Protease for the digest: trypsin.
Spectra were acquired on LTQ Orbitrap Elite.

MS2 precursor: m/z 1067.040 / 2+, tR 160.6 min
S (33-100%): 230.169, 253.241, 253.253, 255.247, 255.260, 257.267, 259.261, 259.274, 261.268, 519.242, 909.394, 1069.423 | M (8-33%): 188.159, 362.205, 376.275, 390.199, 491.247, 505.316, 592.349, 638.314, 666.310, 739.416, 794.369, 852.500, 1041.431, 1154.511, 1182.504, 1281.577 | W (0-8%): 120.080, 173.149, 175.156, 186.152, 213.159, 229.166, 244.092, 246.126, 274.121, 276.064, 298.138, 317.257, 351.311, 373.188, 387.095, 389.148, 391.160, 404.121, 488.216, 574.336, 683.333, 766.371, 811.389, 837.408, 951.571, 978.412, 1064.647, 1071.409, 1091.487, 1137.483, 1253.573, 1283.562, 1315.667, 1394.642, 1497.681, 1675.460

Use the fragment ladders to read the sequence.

Charge 2+ and m/z 1067.040 put the neutral mass of the precursor at 2132.065 Da.

Beginning at water plus a proton (19.018), read the y ions from the C-terminus:
y1 376.275: +357.257 = K(+229.16)
y2 505.316: +129.041 = E
y3 592.349: +87.033 = S
y4 739.416: +147.067 = F
y5 852.500: +113.084 = L/I
y6 951.571: +99.071 = V
y7 1064.647: +113.076 = L/I
From the last y ion to the intact peptide (MH+): 1068.43 = an open gap

b series from the N-terminal end, starting value H+ (1.007):
b1 390.199: +389.192 = C(+57.02) with the terminal +229.16
b2 519.242: +129.043 = E
b3 666.310: +147.068 = F
b4 794.369: +128.059 = Q
b5 909.394: +115.025 = D
b6 1069.423: +160.029 = C(+57.02)
b7 1182.504: +113.081 = L/I
b8 1281.577: +99.073 = V

The match is the peptide (+229.16)-C(+57.02)EFQDC(+57.02)LVLFSEK(+229.16). Its calculated mass is 2132.069 Da. The masses do not tell L from I, so that choice is not read from the ladders.

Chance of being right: 99%
Assigned peaks: cleaved tag (230.169) | b5 (909.394) | b2 (519.242) | b6 (1069.423) | b7 (1182.504) | b1 (390.199) | y1 (376.275) | a2 (491.247) | b3 (666.310) | y4 (739.416) | a1 (362.205) | a6 (1041.431) | y5 (852.500) | b8 (1281.577) | y3 (592.349) | a3 (638.314) | b4 (794.369) | y2 (505.316) | a7 (1154.511) | a4 (766.371) | a8 (1253.573) | y6 (951.571) | F immonium (120.080) | DC(+57.02)L internal (389.148) | C(+57.02)LV internal (373.188) | QDC(+57.02) internal (404.121) | y7 (1064.647) | DC(+57.02)LV internal (488.216) | y3-H2O (574.336) | FQD internal (391.160)